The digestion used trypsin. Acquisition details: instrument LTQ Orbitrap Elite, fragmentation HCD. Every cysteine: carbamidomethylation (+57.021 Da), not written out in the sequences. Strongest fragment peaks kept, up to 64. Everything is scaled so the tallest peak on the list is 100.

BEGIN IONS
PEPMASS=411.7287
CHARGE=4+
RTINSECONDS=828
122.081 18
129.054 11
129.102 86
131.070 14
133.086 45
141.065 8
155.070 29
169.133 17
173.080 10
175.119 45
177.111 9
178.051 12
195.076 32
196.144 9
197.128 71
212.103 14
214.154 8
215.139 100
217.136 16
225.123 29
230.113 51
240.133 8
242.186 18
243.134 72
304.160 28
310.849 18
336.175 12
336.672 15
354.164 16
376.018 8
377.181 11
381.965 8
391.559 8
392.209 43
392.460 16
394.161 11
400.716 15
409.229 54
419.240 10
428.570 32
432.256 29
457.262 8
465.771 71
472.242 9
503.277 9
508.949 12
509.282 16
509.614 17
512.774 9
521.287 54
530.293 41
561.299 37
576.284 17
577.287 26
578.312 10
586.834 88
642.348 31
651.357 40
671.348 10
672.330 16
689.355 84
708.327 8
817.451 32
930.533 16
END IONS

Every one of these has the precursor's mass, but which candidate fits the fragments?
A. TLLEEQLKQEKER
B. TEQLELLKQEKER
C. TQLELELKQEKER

TQLELELKQEKER (C). Matching b and y ions: 12 for A, 13 for B and 16 for C.

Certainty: near certain
Fragment annotation:
175.119 → y(1)
304.160 → y(2)
432.256 → y(3)
561.299 → y(4)
689.355 → y(5)
817.451 → y(6)
409.229 → y(6)++
930.533 → y(7)
465.771 → y(7)++
310.849 → y(7)+++
530.293 → y(8)++
586.834 → y(9)++
391.559 → y(9)+++
651.357 → y(10)++
230.113 → b(2)
472.242 → b(4)
671.348 → y(5)-H2O
672.330 → y(5)-NH3
336.175 → y(5)-H2O++
336.672 → y(5)-NH3++
400.716 → y(6)-NH3++
457.262 → y(7)-NH3++
521.287 → y(8)-H2O++
642.348 → y(10)-H2O++
212.103 → b(2)-H2O
215.139 → LE-CO internal
225.123 → LE-H2O internal
242.186 → LK internal
243.134 → LE internal